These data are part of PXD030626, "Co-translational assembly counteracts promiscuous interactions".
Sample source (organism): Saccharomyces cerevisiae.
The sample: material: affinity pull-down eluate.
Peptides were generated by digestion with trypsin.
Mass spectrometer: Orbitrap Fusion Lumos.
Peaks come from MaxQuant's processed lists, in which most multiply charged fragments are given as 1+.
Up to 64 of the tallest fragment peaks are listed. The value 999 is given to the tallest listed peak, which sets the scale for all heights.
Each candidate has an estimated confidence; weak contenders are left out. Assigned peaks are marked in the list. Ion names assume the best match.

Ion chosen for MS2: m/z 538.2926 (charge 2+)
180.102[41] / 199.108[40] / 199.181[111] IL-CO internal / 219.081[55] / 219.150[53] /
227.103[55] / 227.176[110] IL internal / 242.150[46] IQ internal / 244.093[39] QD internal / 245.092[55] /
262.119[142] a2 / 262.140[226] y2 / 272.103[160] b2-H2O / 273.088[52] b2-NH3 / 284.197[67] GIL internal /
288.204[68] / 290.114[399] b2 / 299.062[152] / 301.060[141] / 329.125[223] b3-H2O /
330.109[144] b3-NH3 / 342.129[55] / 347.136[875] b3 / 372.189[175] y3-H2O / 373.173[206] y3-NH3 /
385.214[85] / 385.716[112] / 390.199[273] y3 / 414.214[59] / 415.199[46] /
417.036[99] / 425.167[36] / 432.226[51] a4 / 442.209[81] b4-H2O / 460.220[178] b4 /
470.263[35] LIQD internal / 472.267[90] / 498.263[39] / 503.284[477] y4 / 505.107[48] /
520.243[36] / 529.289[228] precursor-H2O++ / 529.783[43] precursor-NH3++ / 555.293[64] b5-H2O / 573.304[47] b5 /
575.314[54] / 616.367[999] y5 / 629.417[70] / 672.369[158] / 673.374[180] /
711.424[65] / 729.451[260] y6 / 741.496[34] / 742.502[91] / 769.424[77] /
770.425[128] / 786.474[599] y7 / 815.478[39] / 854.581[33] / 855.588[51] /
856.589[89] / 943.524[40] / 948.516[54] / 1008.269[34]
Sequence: [+27.9949]-NFGILIQDK (about even)
Measured neutral mass: 1074.571 Da